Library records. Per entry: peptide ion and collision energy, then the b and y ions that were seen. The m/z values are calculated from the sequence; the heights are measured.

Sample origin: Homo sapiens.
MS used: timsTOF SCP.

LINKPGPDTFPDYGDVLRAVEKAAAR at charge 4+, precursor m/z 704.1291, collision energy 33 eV
- 1355.775 0.466 [y13]
- 1213.639 0.356 [b22(2+)]
- 1180.636 0.186 [b11]
- 939.497 0.466 [y17(2+)]
- 936.515 0.178 [b9]
- 921.967 0.195 [b17(2+)]
- 865.963 0.712 [y16(2+)]
- 835.467 0.398 [b8]
- 817.436 0.559 [y15(2+)]
- 815.473 0.271 [y8]
- 759.923 0.517 [y14(2+)]
- 744.436 0.331 [y7]
- 678.391 0.525 [y13(2+)]
- 645.368 0.322 [y6]
- 592.367 1.000 [y11(2+)]
- 486.291 0.763 [y9(2+)]
- 469.313 0.602 [b4]
- 468.761 0.517 [b9(2+)]
- 388.230 0.441 [y4]
- 341.218 0.432 [b3]
- 227.175 0.542 [b2]

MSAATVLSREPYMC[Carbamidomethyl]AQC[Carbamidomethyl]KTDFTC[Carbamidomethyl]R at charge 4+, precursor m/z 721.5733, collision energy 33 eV
- 1215.525 0.092 [y9]
- 1162.008 0.458 [y18(2+)]
- 1046.530 0.308 [b10]
- 927.435 0.200 [y7]
- 919.378 0.700 [y14(2+)]
- 799.362 0.533 [b14(2+)]
- 799.340 0.433 [y6]
- 723.800 0.408 [y11(2+)]
- 698.293 0.192 [y5]
- 583.266 0.500 [y4]
- 544.237 0.700 [y8(2+)]
- 464.221 0.467 [y7(2+)]
- 462.202 0.317 [b5]
- 436.197 0.467 [y3]
- 361.154 1.000 [b4]
- 335.150 0.533 [y2]
- 290.117 0.650 [b3]

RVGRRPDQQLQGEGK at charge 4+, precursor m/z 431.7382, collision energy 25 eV
- 631.341 0.178 [y6]
- 547.302 1.000 [b9(2+)]
- 483.273 0.682 [b8(2+)]
- 419.244 0.736 [b7(2+)]
- 390.198 0.163 [y4]

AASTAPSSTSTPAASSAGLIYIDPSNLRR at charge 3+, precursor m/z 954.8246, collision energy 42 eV
- 1416.796 0.109 [y12]
- 1231.138 0.652 [y24(2+)]
- 1001.539 0.565 [y19(2+)]
- 744.420 0.283 [y13(2+)]
- 742.432 0.120 [y6]
- 680.391 0.413 [y11(2+)]
- 499.251 0.739 [b6]
- 402.198 0.587 [b5]
- 371.720 1.000 [y6(2+)]
- 331.161 0.315 [b4]

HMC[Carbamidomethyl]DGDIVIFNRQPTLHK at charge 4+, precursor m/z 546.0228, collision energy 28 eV
- 1140.627 0.226 [y9]
- 928.365 0.190 [b8]
- 829.297 0.222 [b7]
- 819.460 0.181 [y14(2+)]
- 723.415 0.045 [y6]
- 716.213 0.982 [b6]
- 676.893 0.715 [y11(2+)]
- 627.359 0.620 [y10(2+)]
- 601.186 0.330 [b5]
- 595.356 0.231 [y5]
- 570.817 1.000 [y9(2+)]
- 544.164 0.371 [b4]
- 497.283 0.348 [y8(2+)]
- 440.262 0.317 [y7(2+)]
- 429.137 0.312 [b3]
- 298.182 0.543 [y5(2+)]
- 284.172 0.299 [y2]
- 272.586 0.104 [b4(2+)]
- 269.107 0.113 [b2]